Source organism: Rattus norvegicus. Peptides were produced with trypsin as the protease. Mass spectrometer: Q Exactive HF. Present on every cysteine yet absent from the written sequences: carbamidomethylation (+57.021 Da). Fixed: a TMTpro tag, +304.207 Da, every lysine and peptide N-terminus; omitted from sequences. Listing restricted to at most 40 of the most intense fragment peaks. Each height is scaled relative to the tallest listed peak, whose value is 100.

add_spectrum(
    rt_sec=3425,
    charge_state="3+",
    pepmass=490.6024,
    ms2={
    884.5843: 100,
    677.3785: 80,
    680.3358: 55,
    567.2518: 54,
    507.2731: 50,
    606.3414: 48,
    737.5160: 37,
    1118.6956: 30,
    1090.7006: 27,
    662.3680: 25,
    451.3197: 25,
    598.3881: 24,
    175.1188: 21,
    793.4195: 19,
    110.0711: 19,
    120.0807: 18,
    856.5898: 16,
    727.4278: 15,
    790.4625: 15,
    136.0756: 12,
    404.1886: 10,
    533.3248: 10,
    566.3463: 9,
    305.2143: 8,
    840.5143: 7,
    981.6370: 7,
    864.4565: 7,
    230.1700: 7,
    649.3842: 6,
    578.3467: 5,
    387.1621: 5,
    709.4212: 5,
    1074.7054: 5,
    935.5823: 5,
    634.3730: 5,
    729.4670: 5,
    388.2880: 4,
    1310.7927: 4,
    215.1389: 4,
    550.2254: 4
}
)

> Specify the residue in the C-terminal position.
Residue: arginine (R).

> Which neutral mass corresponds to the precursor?
It is 1468.785 Da, since (m/z − 1.00728) × 3 gives that value.

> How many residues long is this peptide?
Its length is 10 residues.

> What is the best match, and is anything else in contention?
SDVAILYNDR
Confidence: near certain, 99%

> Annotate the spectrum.
677.3785 b4
680.3358 y5
567.2518 y4
507.2731 b2
606.3414 b3
175.1188 y1
793.4195 y6
790.4625 b5
136.0756 Y immonium
404.1886 y3
305.2143 tag ion
864.4565 y7
649.3842 a4
578.3467 a3
387.1621 y3-NH3
550.2254 y4-NH3

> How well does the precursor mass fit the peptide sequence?
The calculated m/z comes out at 490.6022, for an error of +0.5 ppm.

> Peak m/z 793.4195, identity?
m/z 793.4195 is assigned as y6, that is, the last 6 residues (ILYNDR), charge 1+.